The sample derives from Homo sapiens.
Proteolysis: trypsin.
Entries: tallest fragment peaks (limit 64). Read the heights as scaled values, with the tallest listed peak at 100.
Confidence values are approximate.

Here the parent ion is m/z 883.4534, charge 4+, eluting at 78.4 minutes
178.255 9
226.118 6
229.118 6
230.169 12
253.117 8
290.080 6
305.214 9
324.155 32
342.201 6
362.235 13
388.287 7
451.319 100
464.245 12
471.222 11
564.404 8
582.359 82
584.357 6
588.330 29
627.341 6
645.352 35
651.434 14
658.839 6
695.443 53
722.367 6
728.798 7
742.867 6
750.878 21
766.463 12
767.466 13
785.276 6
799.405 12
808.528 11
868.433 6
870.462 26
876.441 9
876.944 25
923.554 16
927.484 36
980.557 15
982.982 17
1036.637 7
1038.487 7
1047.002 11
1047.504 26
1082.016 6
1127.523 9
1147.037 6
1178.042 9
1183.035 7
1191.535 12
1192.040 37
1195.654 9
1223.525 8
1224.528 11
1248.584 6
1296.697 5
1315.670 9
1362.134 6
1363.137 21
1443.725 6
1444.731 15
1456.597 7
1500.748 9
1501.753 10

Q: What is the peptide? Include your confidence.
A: (+304.21)-GPEGPQGPPGHQGPPGPDEC(+57.02)EILDIIMK(+304.21) [99%]

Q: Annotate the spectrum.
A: 451.319 [y1]; 582.359 [y2]; 695.443 [y3]; 927.484 [b7]; 645.352 [b4]; 588.330 [b3]; 870.462 [b6]; 1047.504 [b19²⁺ 13C]; 750.878 [b13²⁺]; 923.554 [y5]; 362.235 [b1]; 1191.535 [b21²⁺]; 799.405 [b14²⁺]; 808.528 [y4]; 1047.002 [b19²⁺]; 1501.753 [b13 13C]; 1315.670 [b11]; 1500.748 [b13]; 876.441 [b16²⁺]; 305.214 [whole tag]; 1183.035 [b21-NH3²⁺]; 1038.487 [b19-NH3²⁺]; 1036.637 [y6]; 1362.134 [b24²⁺]; 342.201 [internal ILD]; 627.341 [b4-H2O]; 722.367 [b12²⁺]; 229.118 [internal LD]; 1443.725 [b12]; 226.118 [internal PQ]; 290.080 [internal EC(+57.02)]

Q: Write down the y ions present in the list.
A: y1, y2, y3, y4, y5 and y6.

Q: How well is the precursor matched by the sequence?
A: Error in ppm: +0.4 (calculated m/z 883.4530).